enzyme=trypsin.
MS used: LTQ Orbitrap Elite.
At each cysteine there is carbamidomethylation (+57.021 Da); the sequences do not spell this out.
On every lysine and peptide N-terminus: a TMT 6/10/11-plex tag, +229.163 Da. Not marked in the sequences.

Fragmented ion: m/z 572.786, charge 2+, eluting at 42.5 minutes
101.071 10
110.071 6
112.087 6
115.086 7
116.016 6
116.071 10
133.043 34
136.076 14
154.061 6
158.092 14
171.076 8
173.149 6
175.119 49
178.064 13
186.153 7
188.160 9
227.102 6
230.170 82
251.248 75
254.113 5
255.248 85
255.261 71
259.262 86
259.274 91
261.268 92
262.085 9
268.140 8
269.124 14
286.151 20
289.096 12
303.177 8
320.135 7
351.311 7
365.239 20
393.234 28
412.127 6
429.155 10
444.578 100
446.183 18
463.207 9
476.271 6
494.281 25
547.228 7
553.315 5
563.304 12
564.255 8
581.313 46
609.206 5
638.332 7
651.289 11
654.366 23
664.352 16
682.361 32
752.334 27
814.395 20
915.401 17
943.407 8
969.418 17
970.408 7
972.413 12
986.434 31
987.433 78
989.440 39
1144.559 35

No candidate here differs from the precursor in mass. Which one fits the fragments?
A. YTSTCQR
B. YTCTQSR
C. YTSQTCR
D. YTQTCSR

Select A (YTSTCQR). The b and y ions that match come to 10 for A, 5 for B, 7 for C and 5 for D.

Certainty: high, 99%
Peak labels:
- y1, 175.119
- y2, 303.177
- y3, 463.207
- y4, 564.255
- y5, 651.289
- y6, 752.334
- b1, 393.234
- b2, 494.281
- b3, 581.313
- b4, 682.361
- y1-NH3, 158.092
- y2-NH3, 286.151
- y3-NH3, 446.183
- y4-NH3, 547.228
- b2-H2O, 476.271
- b3-H2O, 563.304
- b4-H2O, 664.352
- a1, 365.239
- a3, 553.315
- a4, 654.366
- parent, 1144.559
- imm(Q), 101.071
- imm(R-NH3), 112.087
- imm(C(cam)), 133.043
- imm(Y), 136.076
- cleaved tag, 230.170